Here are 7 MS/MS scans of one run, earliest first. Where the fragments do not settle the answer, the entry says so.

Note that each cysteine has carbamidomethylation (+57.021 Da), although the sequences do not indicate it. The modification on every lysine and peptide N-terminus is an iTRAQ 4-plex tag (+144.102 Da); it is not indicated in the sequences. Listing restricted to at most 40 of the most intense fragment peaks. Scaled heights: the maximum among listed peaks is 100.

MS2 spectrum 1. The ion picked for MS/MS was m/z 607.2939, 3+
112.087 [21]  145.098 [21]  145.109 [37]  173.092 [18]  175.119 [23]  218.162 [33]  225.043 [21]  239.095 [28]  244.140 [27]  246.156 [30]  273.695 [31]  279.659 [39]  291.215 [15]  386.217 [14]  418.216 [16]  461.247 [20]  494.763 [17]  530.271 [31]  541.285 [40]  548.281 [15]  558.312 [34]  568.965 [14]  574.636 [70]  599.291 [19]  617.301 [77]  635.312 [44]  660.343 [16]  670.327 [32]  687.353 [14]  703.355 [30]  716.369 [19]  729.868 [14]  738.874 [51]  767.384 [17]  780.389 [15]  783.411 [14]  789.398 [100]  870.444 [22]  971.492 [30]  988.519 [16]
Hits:
1. TASGSSVTSLEGTRS(+79.97)R (likely, 80%)
2. TASGSSVTSLEGT(+79.97)RSR (unlikely, 15%)
The fragments leave the site open.
Fragment ions, taking the likeliest candidate: R-NH3 immonium (112.09) | whole tag (145.11) | y1 (175.12) | a1 (218.16) | y2-H3PO4 (244.14) | b1 (246.16) | y5-H3PO4++ (279.66) | b3-H2O (386.22) | b4 (461.25) | y9-H3PO4++ (494.76) | b5-H2O (530.27) | b5 (548.28) | y5-H3PO4 (558.31) | p-H3PO4+++ (574.64) | b6-H2O (617.30) | b6 (635.31) | y6-H3PO4 (687.35) | y14-H3PO4++ (703.36) | b7-H2O (716.37) | y15-H3PO4++ (738.87) | y9-H3PO4 (988.52)

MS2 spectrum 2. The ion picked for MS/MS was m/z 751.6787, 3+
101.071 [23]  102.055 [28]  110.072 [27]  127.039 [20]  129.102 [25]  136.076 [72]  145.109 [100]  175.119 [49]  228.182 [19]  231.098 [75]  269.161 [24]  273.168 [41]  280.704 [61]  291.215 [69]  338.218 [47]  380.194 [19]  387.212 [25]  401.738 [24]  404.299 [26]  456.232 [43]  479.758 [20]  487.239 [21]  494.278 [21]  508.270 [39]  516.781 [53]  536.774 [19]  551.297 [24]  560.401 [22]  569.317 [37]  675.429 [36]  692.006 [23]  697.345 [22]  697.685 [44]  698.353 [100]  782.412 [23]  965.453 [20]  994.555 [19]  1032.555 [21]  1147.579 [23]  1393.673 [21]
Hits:
1. QNS(+79.97)LEYM(+15.99)DQNDDRLK (confident, 99%)
Fragment ions: Q immonium (101.07) | E immonium (102.06) | Y immonium (136.08) | whole tag (145.11) | b1 (273.17) | y3++ (280.70) | y1 (291.22) | y4++ (338.22) | b2 (387.21) | y2 (404.30) | b3-H3PO4 (456.23) | y7-NH3++ (508.27) | y7++ (516.78) | y3 (560.40) | b4-H3PO4 (569.32) | y4 (675.43) | b5-H3PO4 (698.35) | y7 (1032.56) | y8 (1147.58)

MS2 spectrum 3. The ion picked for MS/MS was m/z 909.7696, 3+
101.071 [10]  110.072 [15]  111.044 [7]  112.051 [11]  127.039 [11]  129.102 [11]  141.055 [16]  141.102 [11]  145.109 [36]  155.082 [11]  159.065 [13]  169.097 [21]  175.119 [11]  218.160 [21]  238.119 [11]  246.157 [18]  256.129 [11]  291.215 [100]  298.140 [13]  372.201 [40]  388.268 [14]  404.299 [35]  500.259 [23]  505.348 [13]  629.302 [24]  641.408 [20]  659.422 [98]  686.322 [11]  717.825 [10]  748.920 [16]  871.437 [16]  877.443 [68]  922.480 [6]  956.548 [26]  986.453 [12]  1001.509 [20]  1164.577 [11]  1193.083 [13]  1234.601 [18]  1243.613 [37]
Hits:
1. TGS(+79.97)QEGTSMEGSRPAAPAEPGTLK (probable, 90%)
Fragment ions: Q immonium (101.07) | int(PA-CO) (141.10) | whole tag (145.11) | int(PG) (155.08) | int(PA) (169.10) | a1 (218.16) | int(PGT-H2O) (238.12) | b1 (246.16) | int(PGT) (256.13) | y1 (291.22) | int(PAE) (298.14) | b3-H3PO4 (372.20) | y2 (404.30) | b4-H3PO4 (500.26) | y3 (505.35) | b5-H3PO4 (629.30) | y5-H2O (641.41) | y5 (659.42) | b6-H3PO4 (686.32) | b13-H3PO4++ (717.83) | y8 (956.55)

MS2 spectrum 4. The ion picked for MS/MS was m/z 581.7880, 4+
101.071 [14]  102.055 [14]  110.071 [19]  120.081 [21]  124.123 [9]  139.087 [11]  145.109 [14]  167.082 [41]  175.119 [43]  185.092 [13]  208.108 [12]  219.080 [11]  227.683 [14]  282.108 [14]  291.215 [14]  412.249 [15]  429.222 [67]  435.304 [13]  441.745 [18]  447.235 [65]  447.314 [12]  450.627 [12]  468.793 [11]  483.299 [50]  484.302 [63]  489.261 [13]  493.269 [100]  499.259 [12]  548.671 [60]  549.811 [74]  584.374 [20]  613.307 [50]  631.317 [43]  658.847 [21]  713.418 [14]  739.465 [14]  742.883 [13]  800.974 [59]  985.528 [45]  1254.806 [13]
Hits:
1. TNSPSIS(+79.97)PSMLSNAEHKR (probable, 95%)
Fragment ions: E immonium (102.06) | H immonium (110.07) | whole tag (145.11) | int(SP-H2O) (167.08) | y1 (175.12) | int(SP) (185.09) | int(SM) (219.08) | b3-H2O (429.22) | b3 (447.24) | y2 (447.31) | y7++ (493.27) | y8++ (549.81) | y3 (584.37) | b5-H2O (613.31) | b5 (631.32) | y10++ (658.85) | y4 (713.42) | y7 (985.53)

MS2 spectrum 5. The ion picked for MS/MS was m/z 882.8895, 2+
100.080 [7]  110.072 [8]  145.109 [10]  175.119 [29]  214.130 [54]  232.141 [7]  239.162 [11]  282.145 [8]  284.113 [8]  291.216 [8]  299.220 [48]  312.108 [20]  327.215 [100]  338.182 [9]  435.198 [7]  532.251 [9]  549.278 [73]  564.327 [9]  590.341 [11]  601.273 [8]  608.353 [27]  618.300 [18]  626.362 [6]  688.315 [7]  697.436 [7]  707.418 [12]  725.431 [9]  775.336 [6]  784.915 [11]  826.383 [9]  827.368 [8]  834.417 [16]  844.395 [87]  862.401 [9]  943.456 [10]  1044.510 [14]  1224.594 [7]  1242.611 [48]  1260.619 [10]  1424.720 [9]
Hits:
1. S(+79.97)LPTTVPES(+79.97)PNYR (confident, 99%)
Fragment ions: whole tag (145.11) | y1 (175.12) | a1 (284.11) | b1 (312.11) | b2-H3PO4 (327.22) | y2 (338.18) | y3-NH3 (435.20) | y4-NH3 (532.25) | y4 (549.28) | y5-H3PO4 (618.30) | b5-H3PO4 (626.36) | b6-H3PO4 (725.43) | y7-H3PO4 (844.40) | y8-H3PO4 (943.46) | y9-H3PO4 (1044.51) | y11-H3PO4 (1242.61)

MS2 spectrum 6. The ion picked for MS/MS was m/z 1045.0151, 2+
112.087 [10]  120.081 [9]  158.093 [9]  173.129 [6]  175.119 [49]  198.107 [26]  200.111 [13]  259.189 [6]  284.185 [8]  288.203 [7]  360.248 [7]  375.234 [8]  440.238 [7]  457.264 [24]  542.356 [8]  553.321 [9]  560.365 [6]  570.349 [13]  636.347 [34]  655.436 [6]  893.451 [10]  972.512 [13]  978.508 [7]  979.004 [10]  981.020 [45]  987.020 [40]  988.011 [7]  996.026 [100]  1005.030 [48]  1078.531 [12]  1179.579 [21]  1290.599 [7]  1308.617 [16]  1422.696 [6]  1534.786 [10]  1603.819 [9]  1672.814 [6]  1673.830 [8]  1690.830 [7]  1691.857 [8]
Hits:
1. RSS(+79.97)LIETGQGAEGGFSLR (probable, 85%)
2. RS(+79.97)SLIETGQGAEGGFSLR (unlikely, 15%)
The fragments leave the site open.
Fragment ions, taking the likeliest candidate: R-NH3 immonium (112.09) | F immonium (120.08) | y1-NH3 (158.09) | y1 (175.12) | y2 (288.20) | a2 (360.25) | y3 (375.23) | b3-H3PO4 (457.26) | b4-H3PO4 (570.35) | y6 (636.35) | y9 (893.45) | p-H3PO4++ (996.03) | y11 (1078.53) | y12 (1179.58) | y13-H2O (1290.60) | y13 (1308.62) | y15 (1534.79) | y16-H3PO4 (1603.82) | y17-H3PO4 (1690.83)

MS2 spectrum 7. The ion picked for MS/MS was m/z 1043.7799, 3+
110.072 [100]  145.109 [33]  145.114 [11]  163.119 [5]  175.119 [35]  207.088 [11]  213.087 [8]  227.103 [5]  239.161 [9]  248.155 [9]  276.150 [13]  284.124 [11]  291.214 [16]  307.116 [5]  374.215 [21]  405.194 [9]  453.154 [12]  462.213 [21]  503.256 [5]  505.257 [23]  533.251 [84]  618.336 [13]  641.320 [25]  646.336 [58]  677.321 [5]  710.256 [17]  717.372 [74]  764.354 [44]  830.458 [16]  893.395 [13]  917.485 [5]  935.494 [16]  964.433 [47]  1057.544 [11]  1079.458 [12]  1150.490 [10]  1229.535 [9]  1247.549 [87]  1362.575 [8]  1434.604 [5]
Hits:
1. MEGAIAISS(+79.97)AHSMDAADPADAESSSEGAAR (possible, 55%)
2. MEGAIAISSAHS(+79.97)MDAADPADAESSSEGAAR (unlikely, 35%)
3. MEGAIAIS(+79.97)SAHSMDAADPADAESSSEGAAR (unlikely, 5%)
The fragments leave the site open.
Fragment ions, taking the likeliest candidate: H immonium (110.07) | whole tag (145.11) | y1 (175.12) | int(DP) (213.09) | a1 (248.16) | b1 (276.15) | int(ADP) (284.12) | y4 (374.22) | b2 (405.19) | b3 (462.21) | y5 (503.26) | a4 (505.26) | b4 (533.25) | a5 (618.34) | b12-H3PO4++ (641.32) | b5 (646.34) | y7 (677.32) | b6 (717.37) | y8 (764.35) | b7 (830.46) | y9 (893.40) | b8 (917.49) | y10 (964.43) | b10-H3PO4 (1057.54) | y11 (1079.46) | y12 (1150.49) | y13-H2O (1229.54) | y13 (1247.55) | y14 (1362.58)

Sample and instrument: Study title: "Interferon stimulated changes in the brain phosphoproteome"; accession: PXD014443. The sample was taken from Mus musculus. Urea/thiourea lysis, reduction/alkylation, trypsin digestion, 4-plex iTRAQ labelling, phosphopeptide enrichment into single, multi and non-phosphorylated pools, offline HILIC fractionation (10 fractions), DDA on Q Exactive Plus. Sample conditions: material: primary astrocytes; extract: singly phosphorylated peptides; fraction: 2. The proteins were cleaved with trypsin.